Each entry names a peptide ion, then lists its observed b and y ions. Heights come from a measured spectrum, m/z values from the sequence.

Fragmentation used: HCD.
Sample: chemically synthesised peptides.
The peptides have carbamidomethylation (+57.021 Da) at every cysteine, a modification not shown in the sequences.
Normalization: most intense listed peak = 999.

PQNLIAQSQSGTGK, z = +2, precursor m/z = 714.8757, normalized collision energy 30
147.113 / 194 y1, 204.134 / 192 y2, 226.119 / 780 b2, 305.182 / 50 y3
340.162 / 639 b3, 362.203 / 108 y4, 449.235 / 200 y5, 453.246 / 583 b4
566.330 / 218 b5, 577.294 / 73 y6, 637.367 / 63 b6, 664.326 / 319 y7
666.349 / 78 y13 2+, 792.385 / 202 y8, 863.422 / 999 y9, 976.506 / 526 y10
1089.590 / 179 y11, 1203.633 / 472 y12

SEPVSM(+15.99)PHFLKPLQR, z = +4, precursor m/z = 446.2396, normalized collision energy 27
175.119 / 24 y1, 217.082 / 381 b2, 257.161 / 82 y4 2+, 303.178 / 25 y2
321.208 / 27 y5 2+, 416.262 / 19 y3, 428.241 / 7 y10 3+, 451.285 / 76 y7 2+
457.252 / 138 y11 3+, 490.275 / 109 y12 3+, 513.314 / 291 y4, 519.814 / 46 y8 2+
522.626 / 999 y13 3+, 568.340 / 301 y9 2+, 641.409 / 82 y5, 641.858 / 35 y10 2+
685.374 / 700 y11 2+, 734.908 / 217 y12 2+, 754.493 / 82 y6, 901.562 / 72 y7
1135.673 / 26 y9

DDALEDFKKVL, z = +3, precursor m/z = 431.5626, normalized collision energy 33
132.102 / 647 y1, 231.061 / 999 b2, 231.170 / 193 y2, 302.098 / 226 b3
317.718 / 690 y5 2+, 359.265 / 335 y3, 375.231 / 253 y6 2+, 439.753 / 686 y7 2+
487.360 / 209 y4, 496.295 / 701 y8 2+, 531.813 / 367 y9 2+, 589.327 / 68 y10 2+
634.429 / 138 y5, 749.456 / 247 y6, 878.498 / 288 y7, 991.582 / 16 y8

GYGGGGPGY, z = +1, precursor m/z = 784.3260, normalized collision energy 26
182.081 / 5 y1, 221.092 / 5 b2, 239.103 / 19 y2, 278.114 / 6 b3
335.135 / 6 b4, 336.155 / 999 y3, 392.156 / 15 b5, 393.177 / 343 y4
449.178 / 93 b6, 450.198 / 129 y5, 507.220 / 119 y6, 546.231 / 109 b7
564.241 / 302 y7, 603.252 / 116 b8, 727.305 / 27 y8

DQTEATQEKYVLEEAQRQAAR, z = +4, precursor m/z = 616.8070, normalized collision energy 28
175.119 / 234 y1, 201.122 / 148 y5 3+, 244.093 / 486 b2, 345.140 / 65 b3
400.728 / 102 y7 2+, 445.252 / 24 y4, 465.249 / 138 y8 2+, 521.286 / 51 y13 3+
529.771 / 181 y9 2+, 586.313 / 462 y10 2+, 606.987 / 42 y15 3+, 635.847 / 369 y11 2+
640.669 / 342 y16 3+, 664.348 / 546 y17 3+, 707.363 / 439 y18 3+, 717.378 / 554 y12 2+
741.045 / 999 y19 3+, 781.426 / 267 y13 2+, 845.947 / 271 y14 2+, 909.977 / 142 y15 2+
960.500 / 103 y16 2+, 996.019 / 138 y17 2+

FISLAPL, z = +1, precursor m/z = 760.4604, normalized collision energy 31
229.155 / 999 y2, 261.160 / 145 b2, 300.192 / 385 y3, 348.192 / 243 b3
461.276 / 184 b4, 500.308 / 32 y5, 532.313 / 956 b5, 629.366 / 30 b6

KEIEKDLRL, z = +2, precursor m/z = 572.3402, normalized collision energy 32
132.102 / 66 y1, 258.145 / 114 b2, 288.203 / 261 y2, 371.229 / 98 b3
401.287 / 999 y3, 443.771 / 101 y7 2+, 500.271 / 72 b4, 508.293 / 299 y8 2+
644.409 / 342 y5, 743.393 / 205 b6, 773.452 / 627 y6, 886.536 / 855 y7
1015.578 / 495 y8

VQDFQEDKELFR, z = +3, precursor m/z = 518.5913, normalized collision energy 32
175.119 / 146 y1, 228.134 / 192 b2, 322.187 / 132 y2, 343.161 / 38 b3
346.708 / 42 y5 2+, 404.222 / 44 y6 2+, 435.271 / 205 y3, 468.743 / 35 y7 2+
490.230 / 6 b4, 532.772 / 148 y8 2+, 564.314 / 261 y4, 606.306 / 472 y9 2+
663.820 / 999 y10 2+, 692.409 / 259 y5, 727.849 / 313 y11 2+, 807.436 / 266 y6
936.479 / 367 y7, 1064.537 / 143 y8, 1211.605 / 40 y9, 1326.632 / 8 y10

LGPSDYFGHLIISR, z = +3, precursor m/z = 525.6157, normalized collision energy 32
171.113 / 158 b2, 175.119 / 75 y1, 262.151 / 124 y2, 369.735 / 117 y6 2+
375.235 / 274 y3, 398.245 / 106 y7 2+, 471.780 / 176 y8 2+, 487.722 / 13 b9 2+
488.319 / 451 y4, 553.311 / 301 y9 2+, 601.403 / 417 y5, 610.825 / 353 y10 2+
654.341 / 999 y11 2+, 702.867 / 413 y12 2+, 731.378 / 783 y13 2+, 738.462 / 178 y6
795.484 / 494 y7, 942.552 / 325 y8, 974.437 / 53 b9, 1087.521 / 15 b10
1105.615 / 100 y9, 1200.605 / 14 b11, 1220.642 / 56 y10, 1307.674 / 70 y11

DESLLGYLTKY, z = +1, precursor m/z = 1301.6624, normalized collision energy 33
245.077 / 430 b2, 310.176 / 748 y2, 332.109 / 999 b3, 411.224 / 600 y3
445.193 / 677 b4, 524.308 / 579 y4, 558.277 / 368 b5, 615.298 / 741 b6
687.371 / 328 y5, 744.393 / 705 y6, 778.362 / 563 b7, 857.477 / 274 y7
891.446 / 142 b8, 970.561 / 66 y8, 992.494 / 92 b9, 1057.593 / 114 y9
1120.589 / 36 b10, 1186.635 / 78 y10

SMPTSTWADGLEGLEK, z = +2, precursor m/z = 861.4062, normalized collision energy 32
147.113 / 143 y1, 219.080 / 110 b2, 276.155 / 176 y2, 446.261 / 510 y4
575.304 / 185 y5, 745.409 / 587 y7, 752.370 / 790 y14 2+, 860.436 / 500 y8
931.473 / 999 y9, 1117.552 / 711 y10, 1218.600 / 446 y11, 1305.632 / 779 y12
1406.680 / 381 y13, 1503.733 / 395 y14